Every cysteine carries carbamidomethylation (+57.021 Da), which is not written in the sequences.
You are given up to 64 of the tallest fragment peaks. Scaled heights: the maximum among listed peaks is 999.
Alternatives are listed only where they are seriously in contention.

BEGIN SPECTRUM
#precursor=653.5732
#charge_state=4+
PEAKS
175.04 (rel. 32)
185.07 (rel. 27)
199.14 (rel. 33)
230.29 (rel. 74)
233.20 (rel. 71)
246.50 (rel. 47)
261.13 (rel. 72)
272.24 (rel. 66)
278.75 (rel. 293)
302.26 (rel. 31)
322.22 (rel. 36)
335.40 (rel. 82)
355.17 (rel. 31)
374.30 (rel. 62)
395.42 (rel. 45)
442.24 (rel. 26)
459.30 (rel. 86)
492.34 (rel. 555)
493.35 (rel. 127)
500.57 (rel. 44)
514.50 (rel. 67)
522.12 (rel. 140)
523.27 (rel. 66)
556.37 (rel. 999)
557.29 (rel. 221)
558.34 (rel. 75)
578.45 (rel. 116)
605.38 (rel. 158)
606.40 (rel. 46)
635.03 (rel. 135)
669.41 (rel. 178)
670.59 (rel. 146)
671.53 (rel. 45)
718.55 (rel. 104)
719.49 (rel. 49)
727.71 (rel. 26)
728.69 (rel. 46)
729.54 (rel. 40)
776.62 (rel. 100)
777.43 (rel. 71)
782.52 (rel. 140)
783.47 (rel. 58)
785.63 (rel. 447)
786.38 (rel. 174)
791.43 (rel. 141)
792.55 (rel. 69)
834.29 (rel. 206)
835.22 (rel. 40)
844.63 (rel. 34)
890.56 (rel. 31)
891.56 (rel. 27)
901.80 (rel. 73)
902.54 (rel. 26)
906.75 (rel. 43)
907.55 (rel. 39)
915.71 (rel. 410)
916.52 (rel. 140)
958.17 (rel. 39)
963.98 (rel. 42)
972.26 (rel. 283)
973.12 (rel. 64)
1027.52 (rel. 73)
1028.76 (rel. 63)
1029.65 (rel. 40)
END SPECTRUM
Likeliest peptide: KEDRFDVHQLAN(deam)DPYLLPHM(ox)R, tentative, 55%; alternatively KEDRFDVHQ(deam)LANDPYLLPHM(ox)R, tentative, 40%
Protein: Serine/threonine-protein kinase tousled-like 1 (TLK1, Q9UKI8); Position in protein: 719-739; Species: Homo sapiens
Matched peaks, assuming the first: y4 at 556.37, b13++ at 785.63, b15++ at 915.71, y4++ at 278.75, b16++ at 972.26, y4 M+1 at 557.29, b14++ at 834.29, y5 at 669.41, b6 at 791.43, y8++ at 522.12, y6 at 782.52, b10++ at 635.03, b9++ at 578.45, b18+++ at 718.55, b13-H2O++ at 776.62, y3 at 459.30, y5++ at 335.40, b8 at 1027.52, b6 M+1 at 792.55, y6 M+1 at 783.47, y2 at 322.22, b7 at 890.56, y3-NH3 at 442.24

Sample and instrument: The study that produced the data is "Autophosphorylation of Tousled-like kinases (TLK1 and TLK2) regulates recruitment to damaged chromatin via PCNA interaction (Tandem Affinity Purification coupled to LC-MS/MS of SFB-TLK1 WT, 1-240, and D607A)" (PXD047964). Material from Homo sapiens was analysed. Sample conditions: strain: HEK293T; material: cells; treatment: tandem affinity purification with SFB-TLK1 bait; extract: streptavidin and S-protein affinity purified complexes. Peptides were produced with trypsin as the protease. Run on Orbitrap Fusion Lumos. Fragment m/z values are accurate only to about 0.5.